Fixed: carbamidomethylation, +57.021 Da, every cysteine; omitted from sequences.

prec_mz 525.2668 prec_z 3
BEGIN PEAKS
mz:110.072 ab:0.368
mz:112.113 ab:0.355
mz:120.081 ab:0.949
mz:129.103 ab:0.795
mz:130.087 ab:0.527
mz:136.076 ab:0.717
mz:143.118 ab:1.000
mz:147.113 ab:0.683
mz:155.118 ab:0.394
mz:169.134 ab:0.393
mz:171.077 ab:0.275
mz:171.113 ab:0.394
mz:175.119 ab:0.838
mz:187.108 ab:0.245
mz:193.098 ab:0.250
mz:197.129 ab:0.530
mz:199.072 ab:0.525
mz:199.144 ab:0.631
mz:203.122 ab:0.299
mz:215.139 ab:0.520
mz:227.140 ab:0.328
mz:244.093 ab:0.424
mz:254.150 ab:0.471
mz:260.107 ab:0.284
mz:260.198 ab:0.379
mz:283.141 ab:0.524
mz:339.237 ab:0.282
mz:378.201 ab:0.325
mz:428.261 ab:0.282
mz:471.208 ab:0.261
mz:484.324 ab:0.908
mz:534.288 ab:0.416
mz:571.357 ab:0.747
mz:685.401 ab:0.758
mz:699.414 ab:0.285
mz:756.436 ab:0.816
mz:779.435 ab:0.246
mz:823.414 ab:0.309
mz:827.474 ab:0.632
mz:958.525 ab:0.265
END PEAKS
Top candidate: AVDAGMAMAGQSPVLR, probability 99%
Error: +2.1 ppm | Intensity explained: 32% | Bond coverage: 7 of 15 | From protein: Polypyrimidine tract-binding protein 1 (PTBP1, P26599) | Position in protein: 170-185 | Precursor neutral mass: 1572.779 Da | Stretches of unproven order: A1-V2, D3-M8, P13-L15
Interpreted peaks: a2 (143.12), b2 (171.11), y1 (175.12), int(DAG) (244.09), int(AGM) (260.11), y4 (484.32), y5 (571.36), y6 (699.41), y7 (756.44), y8 (827.47)

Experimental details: The sample material stems from Homo sapiens. Conditions of this sample: material: colon mucosa biopsy (sigmoid); clinical group: ulcerative colitis (non-inflamed tissue); method: nanoLC C18, Q Exactive Plus, positive DDA, label-free. The method of fragmentation was HCD.